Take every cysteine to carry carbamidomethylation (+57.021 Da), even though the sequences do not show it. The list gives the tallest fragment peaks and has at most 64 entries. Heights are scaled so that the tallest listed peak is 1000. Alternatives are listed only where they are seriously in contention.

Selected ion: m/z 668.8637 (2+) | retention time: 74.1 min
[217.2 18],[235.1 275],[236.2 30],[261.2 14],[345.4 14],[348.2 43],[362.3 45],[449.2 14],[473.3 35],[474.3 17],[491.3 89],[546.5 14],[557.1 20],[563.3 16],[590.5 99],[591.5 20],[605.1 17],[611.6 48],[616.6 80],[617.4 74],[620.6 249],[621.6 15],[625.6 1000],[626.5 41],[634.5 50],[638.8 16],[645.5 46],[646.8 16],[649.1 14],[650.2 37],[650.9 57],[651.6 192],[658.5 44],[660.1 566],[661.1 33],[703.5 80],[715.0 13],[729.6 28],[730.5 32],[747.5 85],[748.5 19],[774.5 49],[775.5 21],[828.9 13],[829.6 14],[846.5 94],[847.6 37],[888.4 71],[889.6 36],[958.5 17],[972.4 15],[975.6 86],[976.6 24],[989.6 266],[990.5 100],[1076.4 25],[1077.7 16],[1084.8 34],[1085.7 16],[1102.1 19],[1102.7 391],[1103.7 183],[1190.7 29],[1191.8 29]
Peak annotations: 362.3: y3; 491.3: y4; 590.5: y5; 703.5: y6; 774.5: y7; 888.4: y8; 989.6: y9; 1102.7: y10; 620.6: y11^2; 235.1: b2; 348.2: b3; 634.5: b6; 747.5: b7; 846.5: b8; 975.6: b9; 1190.7: b11; 473.3: y4-18; 1084.8: y10-18; 729.6: b7-18; 730.5: b7-17; 660.1: precursor-18^2; 591.5: y5 13C; 748.5: b7 13C; 775.5: y7 13C; 847.6: b8 13C; 976.6: b9 13C; 990.5: y9 13C; 1103.7: y10 13C
Plausible peptides:
1. PHLTNAIVETNK: very high
Formula: C58H97N17O19 | Calculated monoisotopic mass: 1335.7147 Da | Error: -1.4 ppm | Share of listed intensity explained: 60% | Bond coverage: 10 of 11 | From protein: Elongation factor 3A (YEF3, P16521) | Location: 131-142 | Taxon: Saccharomyces cerevisiae | Cleavage: one end was not made by the enzyme | Order taken from the database: T10-N11

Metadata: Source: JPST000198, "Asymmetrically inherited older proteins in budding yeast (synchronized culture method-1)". This one is from Saccharomyces cerevisiae. The protease here was trypsin. MS/MS acquired on LTQ Orbitrap. Fragments were measured at unit resolution, so match them within 0.5 m/z.